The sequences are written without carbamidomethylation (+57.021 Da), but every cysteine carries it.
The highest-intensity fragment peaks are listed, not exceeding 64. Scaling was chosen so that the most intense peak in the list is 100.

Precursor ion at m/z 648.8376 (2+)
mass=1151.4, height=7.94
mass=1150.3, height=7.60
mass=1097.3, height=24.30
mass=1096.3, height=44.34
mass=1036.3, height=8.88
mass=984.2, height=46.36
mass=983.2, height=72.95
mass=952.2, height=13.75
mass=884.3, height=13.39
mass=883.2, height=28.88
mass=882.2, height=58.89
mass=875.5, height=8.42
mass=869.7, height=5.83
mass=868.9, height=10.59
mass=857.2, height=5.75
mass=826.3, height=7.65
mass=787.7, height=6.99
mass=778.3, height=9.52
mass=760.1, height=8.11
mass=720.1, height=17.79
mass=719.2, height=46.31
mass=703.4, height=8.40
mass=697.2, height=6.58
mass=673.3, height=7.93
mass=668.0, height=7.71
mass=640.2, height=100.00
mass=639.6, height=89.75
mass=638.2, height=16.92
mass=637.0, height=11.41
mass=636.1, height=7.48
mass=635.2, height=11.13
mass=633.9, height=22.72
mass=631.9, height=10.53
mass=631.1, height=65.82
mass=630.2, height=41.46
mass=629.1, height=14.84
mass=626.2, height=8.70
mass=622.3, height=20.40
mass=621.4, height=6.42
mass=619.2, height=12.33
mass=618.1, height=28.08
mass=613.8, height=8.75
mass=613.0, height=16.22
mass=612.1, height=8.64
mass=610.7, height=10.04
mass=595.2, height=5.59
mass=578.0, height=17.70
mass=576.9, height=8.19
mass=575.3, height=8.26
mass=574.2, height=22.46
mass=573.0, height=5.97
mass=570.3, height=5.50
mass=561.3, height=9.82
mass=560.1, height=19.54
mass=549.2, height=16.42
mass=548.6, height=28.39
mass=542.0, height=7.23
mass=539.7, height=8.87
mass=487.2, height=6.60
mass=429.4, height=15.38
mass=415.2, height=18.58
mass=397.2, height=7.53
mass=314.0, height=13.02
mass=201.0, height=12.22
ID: SLLTYTDELNK
Estimated confidence: 0.99
PTMs: none | Calculated monoisotopic mass: 1295.6609 Da | Share of listed intensity explained: 48% | Protein's organism: Ceratopteris richardii | Precursor neutral mass: 1295.661 Da | Order not shown by the fragments: S1-L2, D7-L9
Ions assigned:
m/z 618.1: y5+
m/z 719.2: y6+
m/z 882.2: y7+
m/z 983.2: y8+
m/z 1096.3: y9+
m/z 548.6: y9++
m/z 201.0: b2+
m/z 314.0: b3+
m/z 415.2: b4+
m/z 578.0: b5+
m/z 1036.3: b9+
m/z 1150.3: b10+
m/z 560.1: b5-H2O+
m/z 639.6: precursor-H2O++
m/z 619.2: y5+ M+1
m/z 720.1: y6+ M+1
m/z 883.2: y7+ M+1
m/z 984.2: y8+ M+1
m/z 1097.3: y9+ M+1

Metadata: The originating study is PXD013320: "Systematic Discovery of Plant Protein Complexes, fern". The sample was prepared from Ceratopteris richardii. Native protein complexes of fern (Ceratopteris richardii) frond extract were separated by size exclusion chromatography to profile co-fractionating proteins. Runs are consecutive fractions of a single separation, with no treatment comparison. Experimental condition: run type: fraction series; material: frond extract; extract: native extract, size exclusion chromatography. Proteolysis was carried out with trypsin. Instrument: Orbitrap Fusion. Fragment m/z values are accurate only to about 0.5.